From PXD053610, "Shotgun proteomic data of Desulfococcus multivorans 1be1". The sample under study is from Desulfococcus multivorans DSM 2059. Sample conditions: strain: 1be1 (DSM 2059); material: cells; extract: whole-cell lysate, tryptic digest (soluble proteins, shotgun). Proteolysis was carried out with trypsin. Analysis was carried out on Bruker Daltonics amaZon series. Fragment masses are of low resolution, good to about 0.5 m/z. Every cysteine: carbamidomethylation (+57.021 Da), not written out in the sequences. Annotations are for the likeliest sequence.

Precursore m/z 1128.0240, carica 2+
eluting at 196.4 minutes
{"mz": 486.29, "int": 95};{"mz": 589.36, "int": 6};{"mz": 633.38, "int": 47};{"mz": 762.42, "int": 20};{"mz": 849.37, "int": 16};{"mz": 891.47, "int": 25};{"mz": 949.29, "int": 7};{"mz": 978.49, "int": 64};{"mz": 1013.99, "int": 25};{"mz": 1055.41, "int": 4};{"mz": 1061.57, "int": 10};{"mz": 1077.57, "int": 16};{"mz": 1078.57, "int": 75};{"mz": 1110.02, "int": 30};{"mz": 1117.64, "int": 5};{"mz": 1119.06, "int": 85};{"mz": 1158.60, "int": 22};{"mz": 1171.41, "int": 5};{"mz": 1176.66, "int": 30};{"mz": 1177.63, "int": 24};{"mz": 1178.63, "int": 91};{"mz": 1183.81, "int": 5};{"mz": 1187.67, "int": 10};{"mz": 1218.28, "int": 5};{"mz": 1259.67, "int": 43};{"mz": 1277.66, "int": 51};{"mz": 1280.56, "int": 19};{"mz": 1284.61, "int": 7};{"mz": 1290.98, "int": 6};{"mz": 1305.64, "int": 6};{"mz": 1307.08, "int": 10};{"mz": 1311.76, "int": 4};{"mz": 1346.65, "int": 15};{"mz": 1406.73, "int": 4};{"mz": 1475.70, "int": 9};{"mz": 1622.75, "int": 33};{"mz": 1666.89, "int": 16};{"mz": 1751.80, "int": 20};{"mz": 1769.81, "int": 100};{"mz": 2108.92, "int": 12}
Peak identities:
ion	m/z
y4	486.29
y5	633.38
y6	762.42
y7	891.47
y10	1178.63
y11	1277.66
y12	1406.73
y14	1666.89
y18^2	1013.99
b6	589.36
b8	849.37
b10	1077.57
b11	1176.66
b15	1622.75
b16	1769.81
b19	2108.92
y9-H2O	1061.57
b11-H2O	1158.60
b13-H2O	1346.65
b14-H2O	1475.70
b16-H2O	1751.80
y8 or b9	978.49
b12-H2O or y11-H2O	1259.67
precursor-H2O^2	1119.06
b11 iso1	1177.63
Leading candidate: IDFGGVMEEVVTSEEFPLEK
Est. probability: 99%
Molecular formula: C101H155N21O35S; Calculated mass: 2254.0715 Da; Backbone bonds with an ion: 11 of 19; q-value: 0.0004; From protein: Ketol-acid reductoisomerase (dsmv_0969, S7VK40); Location: 4-23; Protein's organism: Desulfococcus multivorans; Measured neutral mass: 2254.033 Da